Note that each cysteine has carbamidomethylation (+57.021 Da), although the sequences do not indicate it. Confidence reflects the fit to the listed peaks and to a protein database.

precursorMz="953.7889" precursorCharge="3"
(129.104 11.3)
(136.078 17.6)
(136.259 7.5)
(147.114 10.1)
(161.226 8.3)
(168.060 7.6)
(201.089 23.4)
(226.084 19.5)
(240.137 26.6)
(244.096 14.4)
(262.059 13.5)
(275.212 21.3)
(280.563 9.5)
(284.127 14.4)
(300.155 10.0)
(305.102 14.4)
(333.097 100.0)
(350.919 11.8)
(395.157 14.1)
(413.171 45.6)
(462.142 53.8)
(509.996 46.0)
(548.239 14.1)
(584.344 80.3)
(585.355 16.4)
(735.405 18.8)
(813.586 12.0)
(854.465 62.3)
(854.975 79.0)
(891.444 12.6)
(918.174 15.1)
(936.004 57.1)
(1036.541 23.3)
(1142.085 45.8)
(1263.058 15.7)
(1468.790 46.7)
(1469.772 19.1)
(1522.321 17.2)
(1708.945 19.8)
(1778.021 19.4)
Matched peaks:
584.344 → y5
854.465 → y15(2+)
936.004 → y16(2+)
1468.790 → y12
1142.085 → y20(2+)
413.171 → int(PDAE)
240.137 → int(PAA)
275.212 → y2
136.078 → Imm-Y
284.127 → int(PDA)
129.104 → y1-H2O
147.114 → y1
Proposed sequence: MMAENPDAEYPAAPVYSYFKPPDKK (0.90)
Modified residues: none
Elemental formula: C131H191N29O39S2
Precursor mass error: +5.4 ppm
Share of listed intensity explained: 41%
Taxon: Homo sapiens
Measured neutral mass: 2858.345 Da
Order not shown by the fragments: M1-N5, P6-E9, P11-A13, P14-K20, P21-D23

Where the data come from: Sampled organism(s): Homo sapiens. Enzyme used for proteolysis: trypsin. Note that fragmentation was by HCD.